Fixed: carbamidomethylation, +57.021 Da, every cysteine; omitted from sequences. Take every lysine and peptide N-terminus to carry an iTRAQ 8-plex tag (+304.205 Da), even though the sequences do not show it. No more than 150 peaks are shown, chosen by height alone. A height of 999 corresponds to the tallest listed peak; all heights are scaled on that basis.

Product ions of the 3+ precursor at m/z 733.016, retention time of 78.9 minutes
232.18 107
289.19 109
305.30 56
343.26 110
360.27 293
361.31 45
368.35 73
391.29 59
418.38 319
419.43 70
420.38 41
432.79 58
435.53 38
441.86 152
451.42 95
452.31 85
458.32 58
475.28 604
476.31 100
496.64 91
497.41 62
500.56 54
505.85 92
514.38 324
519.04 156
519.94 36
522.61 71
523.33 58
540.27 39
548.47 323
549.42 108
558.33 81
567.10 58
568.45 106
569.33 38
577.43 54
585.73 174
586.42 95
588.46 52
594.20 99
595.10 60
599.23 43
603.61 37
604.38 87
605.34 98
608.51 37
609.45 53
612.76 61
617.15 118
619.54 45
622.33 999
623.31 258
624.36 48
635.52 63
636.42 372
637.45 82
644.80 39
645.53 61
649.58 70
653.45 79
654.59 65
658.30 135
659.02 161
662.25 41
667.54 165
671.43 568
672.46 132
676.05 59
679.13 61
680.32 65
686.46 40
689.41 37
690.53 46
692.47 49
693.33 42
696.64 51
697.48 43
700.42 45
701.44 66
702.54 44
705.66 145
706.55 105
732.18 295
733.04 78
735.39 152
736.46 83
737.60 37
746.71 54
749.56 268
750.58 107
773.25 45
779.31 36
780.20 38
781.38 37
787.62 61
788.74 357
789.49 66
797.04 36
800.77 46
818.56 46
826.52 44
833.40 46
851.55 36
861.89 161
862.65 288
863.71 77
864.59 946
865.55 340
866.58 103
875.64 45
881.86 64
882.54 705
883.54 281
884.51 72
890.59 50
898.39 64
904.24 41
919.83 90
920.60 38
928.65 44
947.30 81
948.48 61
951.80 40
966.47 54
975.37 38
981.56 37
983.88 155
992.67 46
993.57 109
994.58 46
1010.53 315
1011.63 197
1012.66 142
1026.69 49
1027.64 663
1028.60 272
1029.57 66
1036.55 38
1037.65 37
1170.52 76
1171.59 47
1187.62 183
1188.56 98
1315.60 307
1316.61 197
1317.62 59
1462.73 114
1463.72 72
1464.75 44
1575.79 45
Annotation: 622.33 = y5; 864.59 = b4; 882.54 = y7; 1027.64 = b5; 475.28 = y4; 636.42 = b2; 788.74 = b9^2; 865.55 = b4 M+1; 514.38 = b5^2; 418.38 = b1; 1010.53 = y8; 1315.60 = b7; 360.27 = y3; 883.54 = y7 M+1; 1028.60 = b5 M+1; 749.56 = b3; 623.31 = y5 M+1; 1011.63 = y8 M+1; 1316.61 = b7 M+1; 1187.62 = b6; 585.73 = y9^2; 667.54 = y10^2; 861.89 = b10^2; 983.88 = b12^2; 735.39 = y6; 441.86 = y7^2; 658.30 = b7^2 or y10-18^2; 1462.73 = b8; 343.26 = y3-17; 232.18 = y2; 750.58 = b3 M+1; 476.31 = y4 M+1; 605.34 = y5-17; 1188.56 = b6 M+1; 505.85 = y8^2; 919.83 = b11^2; 604.38 = y5-18; 736.46 = y6 M+1; 637.45 = b2 M+1; 1170.52 = y9; 1463.72 = b8 M+1; 419.43 = b1 M+1; 890.59 = y13^2; 1171.59 = y9 M+1; 1575.79 = b9; 361.31 = y3 M+1; 608.51 = a2
Ranked matches:
- LW(diox)LDYCQFLM(ox)DQGR [high, 90%]
Intensity explained: 59% | Protein: Pre-mRNA-splicing factor SYF1 (Xab2, Q99PK0)

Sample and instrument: Material from Rattus rattus was analysed. Recorded for this sample: material: INS-1E insulinoma cells; strain: INS-1E. Peptides were generated by digestion with trypsin. Precursors were fragmented using CID; instrument: LTQ Orbitrap Velos. Fragment m/z values are accurate only to about 0.5.